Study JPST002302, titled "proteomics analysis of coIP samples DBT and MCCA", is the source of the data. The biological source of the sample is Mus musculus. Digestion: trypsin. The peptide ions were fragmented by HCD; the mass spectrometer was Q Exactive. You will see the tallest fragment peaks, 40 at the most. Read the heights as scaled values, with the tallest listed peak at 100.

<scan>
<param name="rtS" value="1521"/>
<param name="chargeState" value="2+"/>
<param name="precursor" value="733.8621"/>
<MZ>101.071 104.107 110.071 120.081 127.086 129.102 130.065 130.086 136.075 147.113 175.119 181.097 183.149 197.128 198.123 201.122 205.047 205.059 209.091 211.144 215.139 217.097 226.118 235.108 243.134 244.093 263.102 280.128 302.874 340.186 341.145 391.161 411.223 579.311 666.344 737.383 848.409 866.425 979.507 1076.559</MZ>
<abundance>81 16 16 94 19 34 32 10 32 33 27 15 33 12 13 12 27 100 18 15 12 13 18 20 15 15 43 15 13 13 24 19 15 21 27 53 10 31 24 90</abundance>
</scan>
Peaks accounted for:
- 147.113: y1
- 579.311: y4
- 666.344: y5
- 737.383: y6
- 866.425: y7
- 979.507: y8
- 1076.559: y9
- 263.102: b2
- 391.161: b3
- 129.102: y1-H2O
- 130.086: y1-NH3
- 848.409: y7-H2O
- 235.108: a2
- 183.149: internal-PL-CO
- 198.123: internal-QP-CO
- 211.144: internal-PL
- 215.139: internal-LE-CO
- 226.118: internal-QP
- 243.134: internal-LE
- 244.093: internal-DQ
- 340.186: internal-PLE
- 341.145: internal-DQP
- 411.223: internal-PLEA
- 101.071: Imm-Q
- 120.081: Imm-F
Matches:
#1 FDQPLEASTW(diox)LK (85%)
PTMs: dioxidation on W10 | Monoisotopic mass: 1465.7089 Da | Matched intensity: 67% | Bond coverage: 8 of 11 | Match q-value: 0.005 | Source protein: Small ribosomal subunit protein mS29 (Dap3, Q9ER88) | Position in protein: 171-182 | Species: Mus musculus | Order not shown by the fragments: F1-D2, T9-L11